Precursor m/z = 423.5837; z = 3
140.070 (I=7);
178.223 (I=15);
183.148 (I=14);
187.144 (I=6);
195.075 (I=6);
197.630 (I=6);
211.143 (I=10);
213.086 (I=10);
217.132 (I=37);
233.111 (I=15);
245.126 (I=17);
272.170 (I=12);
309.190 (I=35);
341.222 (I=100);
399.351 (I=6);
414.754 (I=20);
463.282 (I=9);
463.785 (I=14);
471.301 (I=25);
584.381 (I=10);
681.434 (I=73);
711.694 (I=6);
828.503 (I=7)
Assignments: int. LP-CO at 183.148 | int. LP at 211.143 | b2-H2O at 213.086 | int. PF-CO at 217.132 | int. PF at 245.126 | y2 at 272.170 | y8(3+) at 309.190 | y6(2+) at 341.222 | y7(2+) at 414.754 | y8(2+) at 463.282 | y4 at 471.301 | y5 at 584.381 | y6 at 681.434 | y7 at 828.503
Rank 1: ETLPFPLAKPR, probability 99%
Share of listed intensity explained: 82%
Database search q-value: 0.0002
From protein: Lysylphosphatidylglycerol biosynthesis bifunctional protein LysX (lysX, A0QYV1)
Protein positions: 1096-1106
Residues whose order the peaks leave open: E1-L3, A8-K9, P10-R11

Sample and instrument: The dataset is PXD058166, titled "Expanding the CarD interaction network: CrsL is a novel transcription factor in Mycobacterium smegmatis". Source species: Mycolicibacterium smegmatis. Sample conditions: material: cells; genotype: wild type (untagged); time: stationary phase (24 h); medium: Middlebrook 7H9 with 0.2% glycerol and 0.05% Tween 80; extract: anti-FLAG immunoprecipitation eluate. Proteins were subjected to digestion with trypsin. Instrument: Orbitrap Fusion Lumos, HCD.